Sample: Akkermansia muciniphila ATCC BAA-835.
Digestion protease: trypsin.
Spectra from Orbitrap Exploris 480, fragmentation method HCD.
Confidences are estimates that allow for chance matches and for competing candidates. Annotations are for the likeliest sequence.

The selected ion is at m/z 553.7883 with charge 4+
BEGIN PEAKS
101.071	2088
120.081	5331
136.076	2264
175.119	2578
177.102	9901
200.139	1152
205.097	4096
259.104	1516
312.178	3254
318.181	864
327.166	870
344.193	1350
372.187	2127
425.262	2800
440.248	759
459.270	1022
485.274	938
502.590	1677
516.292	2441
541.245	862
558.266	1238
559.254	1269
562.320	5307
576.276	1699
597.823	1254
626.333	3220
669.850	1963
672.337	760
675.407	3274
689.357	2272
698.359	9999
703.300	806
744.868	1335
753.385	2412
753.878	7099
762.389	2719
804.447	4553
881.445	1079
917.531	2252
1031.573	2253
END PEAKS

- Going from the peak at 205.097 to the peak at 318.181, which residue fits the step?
  Spacing 113.084 -> leucine or isoleucine (L/I), residue mass 113.084.

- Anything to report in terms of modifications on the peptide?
  No modifications to list.

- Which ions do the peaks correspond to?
  175.119 y1+ | 312.178 y2+ | 425.262 y3+ | 562.320 y4+ | 675.407 y5+ | 804.447 y6+ | 917.531 y7+ | 459.270 y7++ | 1031.573 y8+ | 516.292 y8++ | 597.823 y9++ | 626.333 y10++ | 669.850 y11++ | 698.359 y12++ | 762.389 y13++ | 205.097 b2+ | 318.181 b3+ | 576.276 b6+ | 689.357 b7+ | 753.385 y13-H2O++ | 753.878 y13-NH3++ | 558.266 b6-H2O+ | 559.254 b6-NH3+ | 672.337 b7-NH3+ | 177.102 a2+ | 259.104 internal-GSN | 372.187 internal-LGSN | 101.071 immonium Q | 120.081 immonium F | 136.076 immonium Y

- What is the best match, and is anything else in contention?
  GFLGSNIQGSGYNLEIHLHR
Est. probability: 0.99

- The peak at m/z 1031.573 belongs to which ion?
  That's y8+ at m/z 1031.573, in other words the last 8 residues (NLEIHLHR), charge 1+.

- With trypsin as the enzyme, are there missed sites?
  Missed cleavages: none.